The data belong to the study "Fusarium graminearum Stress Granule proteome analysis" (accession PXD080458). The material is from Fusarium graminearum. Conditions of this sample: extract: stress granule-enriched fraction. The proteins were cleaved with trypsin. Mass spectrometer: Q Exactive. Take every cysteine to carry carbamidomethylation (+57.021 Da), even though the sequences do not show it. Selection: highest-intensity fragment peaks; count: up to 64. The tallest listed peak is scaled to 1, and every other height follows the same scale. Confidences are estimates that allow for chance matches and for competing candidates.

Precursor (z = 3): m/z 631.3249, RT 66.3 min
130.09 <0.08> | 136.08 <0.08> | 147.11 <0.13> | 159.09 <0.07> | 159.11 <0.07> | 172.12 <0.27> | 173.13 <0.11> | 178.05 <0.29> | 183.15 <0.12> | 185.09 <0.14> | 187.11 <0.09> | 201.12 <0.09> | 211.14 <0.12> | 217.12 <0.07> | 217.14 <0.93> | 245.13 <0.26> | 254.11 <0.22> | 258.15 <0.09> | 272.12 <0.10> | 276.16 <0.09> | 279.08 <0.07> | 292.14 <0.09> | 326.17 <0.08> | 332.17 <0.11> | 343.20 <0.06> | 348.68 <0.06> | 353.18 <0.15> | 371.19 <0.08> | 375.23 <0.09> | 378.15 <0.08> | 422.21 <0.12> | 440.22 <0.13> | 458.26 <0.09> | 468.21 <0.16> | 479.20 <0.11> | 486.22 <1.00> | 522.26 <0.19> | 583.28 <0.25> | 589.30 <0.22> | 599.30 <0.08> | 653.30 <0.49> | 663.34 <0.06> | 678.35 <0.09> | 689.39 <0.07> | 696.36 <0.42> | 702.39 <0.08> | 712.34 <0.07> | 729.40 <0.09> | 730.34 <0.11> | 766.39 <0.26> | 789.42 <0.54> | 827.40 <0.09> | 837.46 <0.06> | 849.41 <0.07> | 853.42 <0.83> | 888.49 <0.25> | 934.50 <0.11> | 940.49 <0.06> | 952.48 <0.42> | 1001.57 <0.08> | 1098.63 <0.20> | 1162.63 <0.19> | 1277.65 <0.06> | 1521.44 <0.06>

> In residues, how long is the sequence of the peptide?
17 amino acid residues.

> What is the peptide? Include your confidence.
#1 MLPSSVDPLVSLMM[Oxidation]VEK (very high, 98%)

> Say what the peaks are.
147.11 y1, 276.16 y2, 375.23 y3, 522.26 y4, 653.30 y5, 766.39 y6, 853.42 y7, 952.48 y8, 1162.63 y10, 1277.65 y11, 245.13 b2, 730.34 b7, 827.40 b8, 940.49 b9, 130.09 y1-NH3, 258.15 y2-H2O, 458.26 y4-CH4SO, 589.30 y5-CH4SO, 702.39 y6-CH4SO, 789.42 y7-CH4SO, 888.49 y8-CH4SO, 1001.57 y9-CH4SO, 217.14 a2, 254.11 internal PSS-H2O, 272.12 internal PSS, 326.17 internal DPL, 332.17 internal SLM, 371.19 internal PSSV, 378.15 internal MM[Oxidation]V, 479.20 internal SLMM[Oxidation], 486.22 internal PSSVD, 583.28 internal PSSVDP

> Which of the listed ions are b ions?
b2, b7, b8 and b9.

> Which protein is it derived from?
26S proteasome regulatory subunit 8 homolog (FUG_LOCUS55199, A0A2H3GD54, Gibberella zeae), residues 109 to 125.

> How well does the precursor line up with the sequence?
Referenced to the computed m/z of 631.3241, the error is +1.3 ppm.